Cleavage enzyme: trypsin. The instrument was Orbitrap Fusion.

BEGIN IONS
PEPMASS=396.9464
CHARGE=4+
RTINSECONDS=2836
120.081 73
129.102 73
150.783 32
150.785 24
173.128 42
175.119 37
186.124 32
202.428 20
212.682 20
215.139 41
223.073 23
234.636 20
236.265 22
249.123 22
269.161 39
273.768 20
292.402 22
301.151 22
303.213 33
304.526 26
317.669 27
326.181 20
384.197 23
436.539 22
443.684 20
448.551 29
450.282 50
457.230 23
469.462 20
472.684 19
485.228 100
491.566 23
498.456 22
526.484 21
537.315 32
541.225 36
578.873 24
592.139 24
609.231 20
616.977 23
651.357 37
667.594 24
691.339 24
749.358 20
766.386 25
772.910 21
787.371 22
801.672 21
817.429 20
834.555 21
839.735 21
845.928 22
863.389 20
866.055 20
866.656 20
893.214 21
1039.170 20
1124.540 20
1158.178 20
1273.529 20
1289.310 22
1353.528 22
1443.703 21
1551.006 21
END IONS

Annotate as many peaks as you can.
{"175.119": "y1 +R", "303.213": "y2 +K", "450.282": "y3 +F", "537.315": "y4 +S", "269.161": "y4^2+", "651.357": "y5 +N", "326.181": "y5^2+", "766.386": "y6 +D", "457.230": "y7^2+ +F", "317.669": "y5-NH3^2+", "749.358": "y6-NH3", "215.139": "a2", "301.151": "int. DGK", "120.081": "immonium F"}

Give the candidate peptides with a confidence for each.
1. LEDGKEFDNSFKR 99%

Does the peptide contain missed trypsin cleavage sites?
No cut occurred after K5 and K12, so the count is 2.

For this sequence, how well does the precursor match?
Error -0.9 ppm vs. calculated m/z 396.9468.

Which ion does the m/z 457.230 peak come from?
The ion observed at m/z 457.230 is y7^2+. It represents the last 7 residues (FDNSFKR), charge 2+.